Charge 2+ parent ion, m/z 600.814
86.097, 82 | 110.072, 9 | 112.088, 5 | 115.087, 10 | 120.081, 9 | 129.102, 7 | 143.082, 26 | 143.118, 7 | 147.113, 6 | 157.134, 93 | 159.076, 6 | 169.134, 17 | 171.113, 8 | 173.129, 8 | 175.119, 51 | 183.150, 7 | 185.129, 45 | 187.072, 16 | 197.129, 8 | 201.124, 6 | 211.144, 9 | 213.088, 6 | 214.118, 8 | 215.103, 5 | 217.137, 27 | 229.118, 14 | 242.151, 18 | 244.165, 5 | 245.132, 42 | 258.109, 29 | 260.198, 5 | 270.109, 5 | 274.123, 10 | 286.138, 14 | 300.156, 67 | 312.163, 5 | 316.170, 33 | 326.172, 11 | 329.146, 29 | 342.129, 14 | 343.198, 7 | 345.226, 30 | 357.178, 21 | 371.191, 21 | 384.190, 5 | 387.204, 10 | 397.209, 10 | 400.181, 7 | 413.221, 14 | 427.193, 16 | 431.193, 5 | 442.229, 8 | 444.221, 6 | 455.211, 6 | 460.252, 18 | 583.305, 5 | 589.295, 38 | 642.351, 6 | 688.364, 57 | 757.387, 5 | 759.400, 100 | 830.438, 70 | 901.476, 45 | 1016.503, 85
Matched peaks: 86.097 Imm-L/I | 112.088 Imm-R-NH3 | 115.087 int AA-CO | 143.082 int AA | 143.118 int AV-CO | 157.134 a_2 | 159.076 int DA-CO | 171.113 int AV | 175.119 y_1 | 185.129 b_2 | 187.072 int DA | 201.124 int LD-CO | 214.118 int AAA | 229.118 int LD | 242.151 int AAV | 258.109 int DAA | 286.138 int DAV | 300.156 b_3 | 329.146 int DAAA | 343.198 a_4 | 345.226 y_3 | 371.191 b_4 | 442.229 b_5 | 460.252 y_4 | 589.295 y_5 | 688.364 y_6 | 759.400 y_7 | 830.438 y_8 | 901.476 y_9 | 1016.503 y_10
Top hit: ALDAAAVEDAVR
Confidence in the match: near certain
PTMs: none | Calculated monoisotopic mass: 1199.6146 Da | Matched intensity: 73% | Bonds covered: 9 of 11 | Species: Streptomyces rimosus | Measured neutral mass: 1199.613 Da

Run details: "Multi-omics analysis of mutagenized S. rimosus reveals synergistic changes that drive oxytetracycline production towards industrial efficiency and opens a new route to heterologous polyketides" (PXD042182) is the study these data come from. Source organism: Streptomyces rimosus subsp. rimosus. The digesting enzyme was trypsin. The experiment used Q Exactive HF as its mass spectrometer. Processing: isotope clusters collapsed and converted to charge 1; other peaks left as measured.